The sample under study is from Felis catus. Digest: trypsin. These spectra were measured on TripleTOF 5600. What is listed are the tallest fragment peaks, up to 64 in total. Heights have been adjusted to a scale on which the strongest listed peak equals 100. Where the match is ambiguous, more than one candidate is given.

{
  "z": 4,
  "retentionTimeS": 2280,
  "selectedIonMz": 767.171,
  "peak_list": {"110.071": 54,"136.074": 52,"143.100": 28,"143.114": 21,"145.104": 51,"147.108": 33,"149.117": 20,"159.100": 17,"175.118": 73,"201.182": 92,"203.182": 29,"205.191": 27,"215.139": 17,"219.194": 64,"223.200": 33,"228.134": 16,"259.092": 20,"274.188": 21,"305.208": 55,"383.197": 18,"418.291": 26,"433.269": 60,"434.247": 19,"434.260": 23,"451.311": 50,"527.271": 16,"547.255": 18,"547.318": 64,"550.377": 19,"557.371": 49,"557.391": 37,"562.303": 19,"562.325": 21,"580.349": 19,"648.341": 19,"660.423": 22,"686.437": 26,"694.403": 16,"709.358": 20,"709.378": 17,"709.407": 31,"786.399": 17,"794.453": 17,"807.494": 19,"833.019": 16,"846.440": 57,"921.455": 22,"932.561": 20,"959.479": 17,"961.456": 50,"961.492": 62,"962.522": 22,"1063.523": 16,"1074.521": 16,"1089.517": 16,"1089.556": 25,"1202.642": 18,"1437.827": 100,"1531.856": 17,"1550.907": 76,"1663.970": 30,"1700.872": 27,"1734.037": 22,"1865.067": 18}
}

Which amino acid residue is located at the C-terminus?
R (arginine).

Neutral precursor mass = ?
Mass (neutral) 3064.655 Da, computed as (m/z − 1.00728) × 4.

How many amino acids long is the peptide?
21 residues in total.

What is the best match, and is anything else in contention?
(+304.21)-QNLSK(+304.21)EELIAELQDC(+57.02)EGLIVR
Conf.: 0.99

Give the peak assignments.
175.118	y1
274.188	y2
433.269	b1
547.318	b2
557.371	y5
846.440	y7
961.492	y8
1089.517	y9
1202.642	y10
1437.827	b7
1550.907	b8
1663.970	b9